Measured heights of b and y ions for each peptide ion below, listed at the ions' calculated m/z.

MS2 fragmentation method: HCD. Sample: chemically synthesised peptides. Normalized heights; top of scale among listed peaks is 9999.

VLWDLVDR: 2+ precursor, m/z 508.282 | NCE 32
803.405 [9999] [y6]
617.325 [4399] [y5]
502.298 [3100] [y4]
213.160 [1400] [b2]
175.119 [1300] [y1]
916.489 [1300] [y7]
389.214 [800] [y3]
290.146 [300] [y2]
402.206 [200] [y6^2]
514.266 [200] [b4]

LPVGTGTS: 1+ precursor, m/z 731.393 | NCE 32
618.309 [9999] [y7]
211.144 [7499] [b2]
367.234 [3501] [b4]
310.213 [2600] [b3]
422.188 [2600] [y5]
468.282 [2099] [b5]
525.303 [1400] [b6]
264.119 [1000] [y3]
626.351 [1000] [b7]
521.257 [800] [y6]
207.098 [700] [y2]
365.167 [500] [y4]

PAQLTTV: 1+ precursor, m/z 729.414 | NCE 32
297.156 [9999] [b3]
410.240 [2800] [b4]
511.287 [1100] [b5]
169.097 [800] [b2]
612.335 [400] [b6]
219.134 [300] [y2]
320.182 [200] [y3]
561.324 [200] [y5]

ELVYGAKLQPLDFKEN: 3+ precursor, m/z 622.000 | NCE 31
761.899 [9999] [y13^2]
243.134 [9101] [b2]
862.430 [8798] [y7]
680.367 [6699] [y12^2]
1002.562 [6401] [b9]
133.061 [5097] [y1]
811.433 [4499] [y14^2]
652.294 [3601] [y5]
537.267 [3200] [y4]
431.719 [3000] [y7^2]
390.198 [2800] [y3]
874.503 [2600] [b8]
262.103 [2400] [y2]
342.202 [2400] [b3]
501.785 [1999] [b9^2]
616.338 [1899] [y10^2]
437.755 [1800] [b8^2]
761.419 [1800] [b7]
1099.615 [1000] [b10]
550.311 [900] [b10^2]
1103.573 [900] [y9]
505.266 [700] [b4]
651.856 [700] [y11^2]
990.489 [700] [y8]
381.213 [500] [b7^2]
495.748 [400] [y8^2]

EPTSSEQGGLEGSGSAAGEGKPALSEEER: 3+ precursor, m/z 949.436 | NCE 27
1044.496 [9999] [y22^2]
866.411 [6000] [y18^2]
930.453 [5898] [y8]
1108.525 [5097] [y23^2]
930.932 [4199] [y19^2]
1216.562 [3798] [y25^2]
1173.046 [3300] [y24^2]
1015.985 [2800] [y21^2]
686.839 [1500] [y13^2]
651.320 [1400] [y12^2]
837.900 [1400] [y17^2]
794.384 [1300] [y16^2]
987.474 [1300] [y20^2]
649.279 [1200] [y5]
558.288 [1000] [y10^2]
1301.633 [900] [y12]
1372.670 [900] [y13]
765.873 [700] [y15^2]
1310.602 [700] [y27^2]
759.316 [600] [b7]
1099.514 [600] [b24^2]
304.162 [500] [y2]

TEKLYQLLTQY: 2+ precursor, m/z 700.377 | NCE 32
182.081 [9999] [y1]
876.483 [6899] [b7]
763.398 [5297] [b6]
472.277 [4099] [b4]
310.140 [3899] [y2]
411.187 [3401] [y3]
989.567 [3100] [b8]
635.340 [2400] [b5]
231.098 [2300] [b2]
438.745 [1999] [b7^2]
382.203 [1500] [b6^2]
359.193 [1300] [b3]
545.811 [1200] [b9^2]
1090.614 [1100] [b9]
765.414 [700] [y6]
637.356 [600] [y5]

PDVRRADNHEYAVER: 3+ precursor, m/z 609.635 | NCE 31
405.714 [9999] [b7^2]
175.119 [8385] [y1]
637.330 [4838] [y5]
1017.475 [2903] [y8]
766.373 [2580] [y6]
595.787 [2258] [b10^2]
452.220 [1612] [y7^2]
474.267 [1612] [y4]
712.837 [1612] [b12^2]
826.892 [1290] [b14^2]
462.736 [967] [b8^2]
762.371 [967] [b13^2]
903.432 [967] [y7]
213.087 [645] [b2]
403.230 [645] [y3]
531.265 [645] [b9^2]
677.318 [645] [b11^2]
304.162 [323] [y2]
810.422 [323] [b7]

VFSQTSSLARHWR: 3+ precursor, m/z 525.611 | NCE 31
664.845 [9999] [y11^2]
738.379 [2700] [y12^2]
557.299 [1300] [y9^2]
621.329 [1000] [y10^2]
247.144 [800] [b2]
506.775 [500] [y8^2]
175.119 [300] [y1]
498.257 [200] [y3]

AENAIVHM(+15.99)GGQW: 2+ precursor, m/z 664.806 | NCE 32
201.087 [9999] [b2]
315.130 [9599] [b3]
386.167 [7402] [b4]
205.097 [7201] [y1]
830.361 [6699] [y7]
731.293 [5800] [y6]
943.445 [4699] [y8]
1124.515 [3200] [b11]
1128.526 [2900] [y10]
1014.483 [2400] [y9]
996.457 [2199] [b10]
735.378 [1800] [b7]
333.156 [1100] [y2]
499.251 [1100] [b5]
594.234 [1100] [y5]